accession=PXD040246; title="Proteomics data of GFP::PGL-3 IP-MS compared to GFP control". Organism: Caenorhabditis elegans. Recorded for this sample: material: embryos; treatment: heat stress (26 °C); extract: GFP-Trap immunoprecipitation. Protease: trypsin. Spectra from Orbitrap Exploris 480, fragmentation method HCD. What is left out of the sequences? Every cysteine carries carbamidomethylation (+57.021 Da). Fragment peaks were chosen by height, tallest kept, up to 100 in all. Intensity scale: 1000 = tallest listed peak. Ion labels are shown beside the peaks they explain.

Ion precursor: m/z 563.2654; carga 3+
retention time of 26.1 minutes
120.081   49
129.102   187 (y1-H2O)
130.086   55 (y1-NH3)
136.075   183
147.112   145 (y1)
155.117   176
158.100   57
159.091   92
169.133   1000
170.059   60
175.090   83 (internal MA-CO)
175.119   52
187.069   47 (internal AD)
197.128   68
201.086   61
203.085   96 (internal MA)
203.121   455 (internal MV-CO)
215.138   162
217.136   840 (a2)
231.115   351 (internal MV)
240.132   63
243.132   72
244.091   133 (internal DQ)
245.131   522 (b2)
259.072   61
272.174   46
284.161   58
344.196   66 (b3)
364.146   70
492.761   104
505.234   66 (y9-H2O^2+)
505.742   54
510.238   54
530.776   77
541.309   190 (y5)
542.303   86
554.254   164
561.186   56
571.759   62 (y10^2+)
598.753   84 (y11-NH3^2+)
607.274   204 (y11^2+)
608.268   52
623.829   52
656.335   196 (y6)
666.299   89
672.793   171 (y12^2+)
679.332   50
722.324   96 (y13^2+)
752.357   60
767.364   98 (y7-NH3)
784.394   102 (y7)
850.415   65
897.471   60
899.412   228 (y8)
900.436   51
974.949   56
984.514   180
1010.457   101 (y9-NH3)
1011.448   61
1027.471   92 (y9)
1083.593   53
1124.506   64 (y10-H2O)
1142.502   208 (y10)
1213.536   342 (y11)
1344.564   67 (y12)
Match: LMVMADQDQDGSHIK
How sure: 0.99
Modified residues: none | Formula: C69H114N20O25S2 | Share of listed intensity explained: 59% | Bond coverage: 10 of 14 | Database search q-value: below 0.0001 | Organism: Caenorhabditis elegans | Precursor neutral mass: 1686.774 Da | Residues whose order the peaks leave open: L1-M2, G11-I14